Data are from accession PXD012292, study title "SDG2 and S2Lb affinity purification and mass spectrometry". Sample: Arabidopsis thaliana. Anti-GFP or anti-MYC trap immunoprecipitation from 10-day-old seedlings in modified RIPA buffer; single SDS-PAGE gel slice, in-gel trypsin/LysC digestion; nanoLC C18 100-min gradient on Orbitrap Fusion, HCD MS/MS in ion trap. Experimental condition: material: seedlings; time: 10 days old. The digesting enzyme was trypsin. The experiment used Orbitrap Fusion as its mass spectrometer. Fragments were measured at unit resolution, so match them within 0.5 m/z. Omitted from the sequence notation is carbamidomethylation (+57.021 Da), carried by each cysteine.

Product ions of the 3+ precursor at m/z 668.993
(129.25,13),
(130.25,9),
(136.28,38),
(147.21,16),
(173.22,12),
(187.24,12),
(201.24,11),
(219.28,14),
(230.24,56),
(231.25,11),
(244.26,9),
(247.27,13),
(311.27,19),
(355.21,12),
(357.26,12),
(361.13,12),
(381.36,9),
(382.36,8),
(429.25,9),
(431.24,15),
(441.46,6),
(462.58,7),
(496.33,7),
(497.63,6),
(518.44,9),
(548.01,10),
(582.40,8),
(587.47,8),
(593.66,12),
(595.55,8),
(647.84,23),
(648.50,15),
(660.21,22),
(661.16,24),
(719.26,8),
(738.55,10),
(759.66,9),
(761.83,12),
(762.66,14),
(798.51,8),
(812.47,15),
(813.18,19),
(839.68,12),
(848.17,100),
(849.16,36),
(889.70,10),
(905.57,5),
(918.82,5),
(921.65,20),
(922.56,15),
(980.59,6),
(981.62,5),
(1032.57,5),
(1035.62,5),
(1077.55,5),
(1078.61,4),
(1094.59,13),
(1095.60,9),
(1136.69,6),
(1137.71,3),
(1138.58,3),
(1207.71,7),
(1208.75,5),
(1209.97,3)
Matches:
- YM(ox)ATSDLLNELNKDSFK: very high, 99%
Modified residues: oxidation on M2; Theoretical neutral mass: 2003.9510 Da; Explained intensity: 42%; Observed mass: 2003.957 Da; Residues the ladder does not order: Y1-M2, S5-D6, E10-L11, N12-K13, S15-F16
Labelled peaks:
129.25,y1-H2O
136.28,imm(Y)
147.21,y1
311.27,b2
381.36,y3
496.33,y4
548.01,y9++
595.55,y10-H2O++
661.16,y11++
738.55,y6
761.83,y13++
798.51,b7
812.47,y14++
813.18,b14++
848.17,y15++
980.59,y8
1077.55,y9-NH3
1094.59,y9
1095.60,y9 isotope
1136.69,b10-H2O
1137.71,b10-H2O isotope
1207.71,y10
1208.75,y10 isotope